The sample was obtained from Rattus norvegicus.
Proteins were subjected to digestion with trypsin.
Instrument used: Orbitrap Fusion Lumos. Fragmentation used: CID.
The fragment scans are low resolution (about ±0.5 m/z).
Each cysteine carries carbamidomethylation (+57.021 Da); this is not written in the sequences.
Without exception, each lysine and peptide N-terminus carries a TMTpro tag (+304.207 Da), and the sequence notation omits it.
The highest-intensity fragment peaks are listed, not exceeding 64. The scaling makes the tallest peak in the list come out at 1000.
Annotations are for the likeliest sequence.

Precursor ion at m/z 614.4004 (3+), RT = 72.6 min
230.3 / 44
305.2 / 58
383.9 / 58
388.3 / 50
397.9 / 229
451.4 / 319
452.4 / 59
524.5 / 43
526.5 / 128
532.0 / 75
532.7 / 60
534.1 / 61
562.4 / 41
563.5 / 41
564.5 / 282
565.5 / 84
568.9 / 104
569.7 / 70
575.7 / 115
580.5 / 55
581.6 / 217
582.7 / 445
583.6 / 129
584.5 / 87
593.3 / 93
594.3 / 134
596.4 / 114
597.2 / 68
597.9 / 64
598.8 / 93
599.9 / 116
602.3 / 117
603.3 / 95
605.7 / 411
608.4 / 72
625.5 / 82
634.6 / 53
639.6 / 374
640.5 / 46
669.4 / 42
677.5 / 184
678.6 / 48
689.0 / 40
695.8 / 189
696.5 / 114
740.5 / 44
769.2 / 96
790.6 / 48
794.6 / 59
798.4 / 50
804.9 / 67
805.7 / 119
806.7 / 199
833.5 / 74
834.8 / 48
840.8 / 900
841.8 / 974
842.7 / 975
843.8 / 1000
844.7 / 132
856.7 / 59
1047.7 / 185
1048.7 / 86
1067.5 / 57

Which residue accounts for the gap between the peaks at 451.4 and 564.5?
With a residue mass of 113.1, leucine or isoleucine (L/I) matches the gap of 113.1.

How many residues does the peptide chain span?
Residues: 8.

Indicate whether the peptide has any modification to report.
No, there is none to report.

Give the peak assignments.
b2 2+ at 397.9, y1 at 451.4, y1 13C at 452.4, y6 2+ at 524.5, b4 2+ at 526.5, y2 at 564.5, y2 13C at 565.5, b5 2+ at 582.7, b6 2+ at 639.6, y3 at 677.5, y3 13C at 678.6, b7 2+ at 695.8, y7 2+ at 740.5, y4 at 790.6, b2 at 794.6, y6 at 1047.7, y6 13C at 1048.7

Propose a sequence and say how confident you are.
GKPCIIIK, secure